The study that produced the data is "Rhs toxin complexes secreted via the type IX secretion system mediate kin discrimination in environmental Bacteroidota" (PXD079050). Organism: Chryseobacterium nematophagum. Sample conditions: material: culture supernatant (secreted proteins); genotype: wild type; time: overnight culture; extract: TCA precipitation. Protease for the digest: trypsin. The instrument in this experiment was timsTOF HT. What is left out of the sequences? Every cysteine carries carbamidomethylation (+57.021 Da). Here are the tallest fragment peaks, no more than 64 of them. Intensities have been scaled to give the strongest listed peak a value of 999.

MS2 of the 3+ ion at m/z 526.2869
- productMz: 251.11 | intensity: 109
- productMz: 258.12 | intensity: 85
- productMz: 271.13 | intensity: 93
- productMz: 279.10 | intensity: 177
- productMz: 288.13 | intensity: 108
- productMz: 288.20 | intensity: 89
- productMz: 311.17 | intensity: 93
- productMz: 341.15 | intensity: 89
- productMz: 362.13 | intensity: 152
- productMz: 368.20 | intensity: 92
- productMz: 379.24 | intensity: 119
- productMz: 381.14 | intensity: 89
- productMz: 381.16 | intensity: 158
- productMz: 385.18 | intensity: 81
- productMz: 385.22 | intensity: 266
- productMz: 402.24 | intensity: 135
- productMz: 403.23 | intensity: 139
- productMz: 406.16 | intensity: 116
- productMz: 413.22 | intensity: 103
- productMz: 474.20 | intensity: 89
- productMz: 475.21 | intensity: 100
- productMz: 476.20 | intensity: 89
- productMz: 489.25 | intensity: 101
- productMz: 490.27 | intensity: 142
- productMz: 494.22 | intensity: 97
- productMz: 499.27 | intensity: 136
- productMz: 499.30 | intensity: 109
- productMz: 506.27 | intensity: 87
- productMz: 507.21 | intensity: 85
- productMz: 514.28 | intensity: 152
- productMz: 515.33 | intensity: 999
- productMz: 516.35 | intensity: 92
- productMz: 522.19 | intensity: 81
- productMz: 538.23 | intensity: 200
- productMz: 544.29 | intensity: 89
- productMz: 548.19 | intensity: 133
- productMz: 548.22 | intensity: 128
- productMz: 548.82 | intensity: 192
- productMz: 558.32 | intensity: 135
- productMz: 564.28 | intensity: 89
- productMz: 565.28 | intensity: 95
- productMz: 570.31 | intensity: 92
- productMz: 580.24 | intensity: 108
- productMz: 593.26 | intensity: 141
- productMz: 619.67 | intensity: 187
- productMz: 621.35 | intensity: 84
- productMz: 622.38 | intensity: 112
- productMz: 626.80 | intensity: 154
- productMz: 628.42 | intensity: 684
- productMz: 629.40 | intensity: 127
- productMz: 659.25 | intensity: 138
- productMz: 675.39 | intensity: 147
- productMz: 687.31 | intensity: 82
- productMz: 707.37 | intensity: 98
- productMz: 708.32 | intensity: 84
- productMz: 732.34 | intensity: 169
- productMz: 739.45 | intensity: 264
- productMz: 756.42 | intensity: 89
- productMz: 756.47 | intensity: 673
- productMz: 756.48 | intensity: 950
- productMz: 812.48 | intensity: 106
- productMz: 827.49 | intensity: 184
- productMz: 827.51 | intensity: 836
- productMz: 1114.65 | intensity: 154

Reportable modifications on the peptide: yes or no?
No.

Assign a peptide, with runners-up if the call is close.
AIYDTWAQIINIR (99%)

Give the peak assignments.
258.12 internal WA | 288.20 y2 | 385.22 y3-NH3 | 402.24 y3 | 499.27 internal WAQI | 515.33 y4 | 548.82 y9-H2O²⁺ | 564.28 b5 | 628.42 y5 | 732.34 b6-H2O | 739.45 y6-NH3 | 756.48 y6 | 827.51 y7 | 1114.65 y9

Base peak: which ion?
m/z 515.33 is y4: the last 4 residues (INIR), charge 1+.

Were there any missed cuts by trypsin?
Missed cleavages: none.